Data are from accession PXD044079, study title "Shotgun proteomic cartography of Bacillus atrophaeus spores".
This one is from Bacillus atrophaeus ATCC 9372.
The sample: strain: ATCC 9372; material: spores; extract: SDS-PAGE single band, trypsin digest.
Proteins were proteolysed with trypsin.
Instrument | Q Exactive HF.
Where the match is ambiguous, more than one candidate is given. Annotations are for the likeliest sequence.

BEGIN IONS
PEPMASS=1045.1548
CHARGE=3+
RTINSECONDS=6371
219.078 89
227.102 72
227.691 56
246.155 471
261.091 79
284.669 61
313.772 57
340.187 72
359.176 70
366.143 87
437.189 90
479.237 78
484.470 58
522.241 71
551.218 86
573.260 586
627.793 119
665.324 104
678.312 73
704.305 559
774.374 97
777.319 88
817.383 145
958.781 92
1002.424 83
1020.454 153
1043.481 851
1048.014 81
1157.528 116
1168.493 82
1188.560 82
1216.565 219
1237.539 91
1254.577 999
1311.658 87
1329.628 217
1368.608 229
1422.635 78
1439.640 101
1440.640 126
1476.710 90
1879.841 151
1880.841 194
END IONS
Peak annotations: 246.155 = y2, 573.260 = y5, 704.305 = y6, 817.383 = y7, 1043.481 = y9, 522.241 = y9^2+, 1157.528 = y10, 1254.577 = y11, 627.793 = y11^2+, 1368.608 = y12, 1439.640 = y13, 261.091 = b2, 777.319 = b7, 1020.454 = b9, 1216.565 = b11, 1329.628 = b12, 665.324 = b12^2+, 1476.710 = b13, 774.374 = b14^2+, 1879.841 = b17, 1237.539 = y11-NH3, 1422.635 = y13-NH3, 1002.424 = b9-H2O, 1311.658 = b12-H2O, 219.078 = int SM, 227.102 = int PE, 340.187 = int PEI, 366.143 = int FAM(ox), 1440.640 = y13 13C, 1880.841 = b17 13C
Top hit: EMVQSMAKDPVIFAM(ox)ANPNPEIMPDDAR [0.99]
Chemical formula: C133H213N35O44S4
Monoisotopic mass: 3132.4388 Da
Bond coverage: 16 of 27
Protein: NADP-dependent malic enzyme (Conversion of malate into pyruvate) (BATR1942_12395, A0ABN3ZC88)
Taxon: Bacillus atrophaeus
Observed mass: 3132.443 Da
Stretches of unproven order: E1-M2, V3-A7, K8-D9, P10-V11, P20-E21, P24-D26, A27-R28